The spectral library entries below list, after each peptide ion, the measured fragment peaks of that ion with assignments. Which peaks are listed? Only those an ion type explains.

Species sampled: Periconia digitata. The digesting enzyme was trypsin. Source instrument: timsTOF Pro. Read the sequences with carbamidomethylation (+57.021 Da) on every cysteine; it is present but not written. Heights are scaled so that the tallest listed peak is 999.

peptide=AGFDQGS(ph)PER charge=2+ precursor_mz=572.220
263.102 = 40 [internal-FD]
373.145 = 38 [b4-H2O]
377.153 = 86 [y6(2+)]
391.155 = 40 [b4]
401.210 = 160 [y3]
448.181 = 107 [internal-GFDQ]
499.681 = 122 [y8-NH3(2+)]
501.206 = 55 [b5-H2O]
519.216 = 85 [b5]
523.230 = 256 [p-H3PO4(2+)]
527.252 = 222 [y5-H3PO4]
528.186 = 39 [y9-NH3(2+)]
559.205 = 37 [b6-NH3]
563.711 = 37 [p-NH3(2+)]
568.214 = 24 [y4]
625.228 = 269 [y5]
645.267 = 109 [b7-H3PO4]
655.309 = 64 [y6-H3PO4]
735.290 = 28 [y6-H2O]
736.257 = 191 [y6-NH3]
753.295 = 271 [y6]
770.341 = 136 [y7-H3PO4]
851.301 = 44 [y7-NH3]
868.315 = 675 [y7]
917.398 = 133 [y8-H3PO4]
952.306 = 28 [b9-NH3]
997.375 = 36 [y8-H2O]
1015.405 = 115 [y8]
1072.405 = 166 [y9]
1143.440 = 999 [p]
Match probability: 0.99

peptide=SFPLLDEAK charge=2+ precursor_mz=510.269
347.188 = 13 [y3]
429.192 = 13 [internal-LDEA]
439.249 = 24 [internal-PLLD]
462.219 = 47 [y4]
575.298 = 180 [y5]
639.328 = 61 [internal-PLLDEA]
688.382 = 249 [y6]
785.435 = 999 [y7]
Match probability: 0.99